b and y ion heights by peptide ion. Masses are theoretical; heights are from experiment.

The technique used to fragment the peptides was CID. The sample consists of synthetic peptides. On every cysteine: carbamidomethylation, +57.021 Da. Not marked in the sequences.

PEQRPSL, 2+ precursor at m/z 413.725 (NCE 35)
132.102 = 2 y1
219.134 = 2 y2
227.103 = 35 b2
304.661 = 2 b5^2
316.187 = 13 y3
348.177 = 17 b6^2
355.161 = 8 b3
365.198 = 1 y6^2
472.288 = 15 y4
511.262 = 16 b4
600.346 = 100 y5
608.315 = 1 b5
695.347 = 4 b6
729.389 = 33 y6

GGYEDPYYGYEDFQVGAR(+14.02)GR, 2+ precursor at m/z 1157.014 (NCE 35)
896.426 = 100 y15^2
904.511 = 13 y8
945.362 = 3 b8
953.940 = 2 y16^2
1002.384 = 1 b9
1019.538 = 2 y9
1148.581 = 1 y10
1294.490 = 2 b11
1409.517 = 4 b12

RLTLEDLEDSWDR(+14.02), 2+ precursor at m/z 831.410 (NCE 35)
270.192 = 1 b2
304.162 = 1 y2
371.240 = 2 b3
421.243 = 6 b7^2
484.324 = 4 b4
490.241 = 4 y3
525.230 = 3 y8^2
543.277 = 4 b9^2
577.273 = 86 y4
613.367 = 18 b5
679.833 = 4 b11^2
692.300 = 13 y5
696.818 = 65 y11^2
728.394 = 82 b6
737.346 = 3 b12^2
753.360 = 2 y12^2
841.478 = 3 b7
934.427 = 69 y7
970.520 = 17 b8
1049.453 = 12 y8
1085.547 = 100 b9
1172.579 = 8 b10
1178.496 = 4 y9
1291.580 = 2 y10
1358.659 = 4 b11
1392.628 = 3 y11
1473.686 = 46 b12
1505.712 = 2 y12

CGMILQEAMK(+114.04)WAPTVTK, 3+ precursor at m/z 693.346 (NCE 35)
218.059 = 7 b2
248.160 = 7 y2
273.168 = 1 y5^2
347.229 = 3 y3
349.100 = 61 b3
401.727 = 4 y7^2
448.277 = 4 y4
462.184 = 22 b4
522.795 = 31 y8^2
545.329 = 99 y5
575.268 = 16 b5
588.316 = 43 y9^2
616.366 = 72 y6
623.834 = 21 y10^2
638.796 = 10 b10^2
703.327 = 14 b6
731.836 = 7 b11^2
752.385 = 16 y12^2
767.354 = 15 b12^2
802.446 = 100 y7
808.927 = 75 y13^2
815.881 = 14 b13^2
832.369 = 18 b7
865.469 = 42 y14^2
866.404 = 42 b14^2
903.406 = 31 b8
915.939 = 8 b15^2
930.989 = 42 y15^2
959.500 = 17 y16^2
966.462 = 3 b16^2
1034.447 = 21 b9
1044.584 = 15 y8
1175.624 = 6 y9
1246.661 = 2 y10
1276.585 = 3 b10
1533.701 = 2 b12

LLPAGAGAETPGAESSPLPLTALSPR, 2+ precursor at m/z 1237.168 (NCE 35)
359.204 = 1 y3
472.288 = 1 y4
543.325 = 2 y5
644.373 = 3 y6
651.382 = 2 b8
780.425 = 4 b9
796.936 = 2 y16^2
854.509 = 18 y8
881.473 = 10 b10
1040.039 = 4 y22^2
1064.646 = 14 y10
1106.584 = 5 b13
1124.084 = 100 y24^2
1151.678 = 6 y11
1180.626 = 1 y25^2
1322.659 = 2 b15
1367.753 = 7 y13
1409.691 = 4 b16
1438.790 = 2 y14
1495.812 = 3 y15
1592.864 = 46 y16
1619.828 = 4 b18
1693.912 = 11 y17
1822.954 = 4 y18
1893.992 = 1 y19
1951.013 = 3 y20

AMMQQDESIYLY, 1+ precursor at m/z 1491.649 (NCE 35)
462.184 = 1 b4
590.242 = 4 b5
658.345 = 1 y5
705.269 = 8 b6
834.312 = 12 b7
902.414 = 4 y7
921.344 = 12 b8
1030.473 = 3 y8
1034.428 = 59 b9
1158.531 = 2 y9
1197.491 = 66 b10
1289.572 = 2 y10
1310.576 = 100 b11

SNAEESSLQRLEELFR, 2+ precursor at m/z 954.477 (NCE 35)
322.187 = 4 y2
402.162 = 2 b4
435.271 = 36 y3
531.205 = 3 b5
564.314 = 48 y4
602.346 = 4 y9^2
608.302 = 2 b11^2
618.237 = 2 b6
645.862 = 10 y10^2
672.823 = 4 b12^2
689.378 = 100 y11^2
693.357 = 16 y5
705.269 = 1 b7
737.344 = 4 b13^2
753.899 = 78 y12^2
793.886 = 2 b14^2
806.441 = 36 y6
818.353 = 4 b8
853.939 = 16 y14^2
867.421 = 2 b15^2
910.961 = 7 y15^2
946.411 = 57 b9
1090.600 = 1 y8
1102.512 = 16 b10
1203.684 = 4 y9
1215.596 = 9 b11
1344.639 = 53 b12
1377.749 = 2 y11
1473.682 = 46 b13
1586.766 = 13 b14
1706.871 = 5 y14
1733.834 = 25 b15

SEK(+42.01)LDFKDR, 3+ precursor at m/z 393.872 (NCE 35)
175.119 = 2 y1
217.082 = 10 b2
283.158 = 92 y4^2
290.146 = 6 y2
340.672 = 4 y5^2
381.687 = 3 b6^2
387.187 = 8 b3
418.241 = 3 y3
482.267 = 100 y7^2
500.271 = 2 b4
503.248 = 1 b8^2
546.788 = 7 y8^2
565.309 = 2 y4
615.298 = 15 b5
680.336 = 2 y5

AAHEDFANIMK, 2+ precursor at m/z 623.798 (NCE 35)
278.153 = 5 y2
280.140 = 7 b3
391.237 = 3 y3
409.183 = 6 b4
419.710 = 2 y7^2
428.683 = 2 b8^2
484.231 = 3 y8^2
485.225 = 5 b9^2
505.280 = 3 y4
524.210 = 8 b5
550.745 = 4 b10^2
552.761 = 100 y9^2
576.317 = 5 y5
588.279 = 12 y10^2
671.278 = 2 b6
723.386 = 10 y6
742.315 = 2 b7
838.413 = 17 y7
856.358 = 12 b8
967.455 = 23 y8
969.442 = 11 b9
1100.483 = 10 b10
1104.514 = 1 y9

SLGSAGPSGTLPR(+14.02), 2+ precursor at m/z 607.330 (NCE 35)
189.135 = 3 y1
201.123 = 4 b2
258.145 = 2 b3
286.187 = 15 y2
322.690 = 1 y6^2
345.177 = 4 b4
371.216 = 7 y7^2
399.271 = 17 y3
416.214 = 15 b5
435.246 = 6 y9^2
473.235 = 12 b6
478.762 = 11 y10^2
500.319 = 7 y4
507.272 = 48 y11^2
557.341 = 13 y5
563.814 = 6 y12^2
570.288 = 3 b7
644.373 = 3 y6
657.320 = 3 b8
714.342 = 1 b9
741.425 = 58 y7
798.447 = 100 y8
815.389 = 4 b10
869.484 = 23 y9
928.473 = 6 b11
956.516 = 3 y10
1013.537 = 10 y11
1025.526 = 2 b12

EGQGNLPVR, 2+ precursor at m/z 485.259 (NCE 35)
175.119 = 16 y1
274.187 = 3 y2
315.130 = 2 b3
371.240 = 100 y3
372.151 = 15 b4
392.227 = 8 y7^2
420.738 = 1 y8^2
598.367 = 8 y5
599.278 = 7 b6
655.389 = 22 y6
795.400 = 2 b8